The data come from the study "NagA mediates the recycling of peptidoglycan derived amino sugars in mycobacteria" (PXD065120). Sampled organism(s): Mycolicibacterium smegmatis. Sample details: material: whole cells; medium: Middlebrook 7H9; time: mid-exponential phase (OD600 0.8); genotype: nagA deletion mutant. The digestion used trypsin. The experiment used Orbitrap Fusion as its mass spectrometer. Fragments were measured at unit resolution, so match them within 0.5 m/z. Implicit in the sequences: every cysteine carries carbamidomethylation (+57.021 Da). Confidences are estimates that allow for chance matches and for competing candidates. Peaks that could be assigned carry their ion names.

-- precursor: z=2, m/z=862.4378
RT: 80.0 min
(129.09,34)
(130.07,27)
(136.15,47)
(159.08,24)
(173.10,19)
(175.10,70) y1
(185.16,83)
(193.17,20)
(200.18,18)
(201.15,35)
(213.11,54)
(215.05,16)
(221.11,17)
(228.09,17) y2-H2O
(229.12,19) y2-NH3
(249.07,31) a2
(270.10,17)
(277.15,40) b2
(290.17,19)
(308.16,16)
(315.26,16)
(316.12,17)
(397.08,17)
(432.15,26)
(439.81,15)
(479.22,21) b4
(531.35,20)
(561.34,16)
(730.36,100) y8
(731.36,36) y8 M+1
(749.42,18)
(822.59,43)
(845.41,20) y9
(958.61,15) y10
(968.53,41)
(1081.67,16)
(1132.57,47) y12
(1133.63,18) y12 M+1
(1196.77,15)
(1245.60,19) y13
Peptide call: YLMAISSLDPTSAGAAR
Probability correct: 0.90
Calculated monoisotopic mass: 1722.8611 Da; Explained intensity: 39%; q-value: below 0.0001; Source protein: Beta-lactamase (MSMEG_6822, A0R788); Residues: 271-287; Observed mass: 1722.861 Da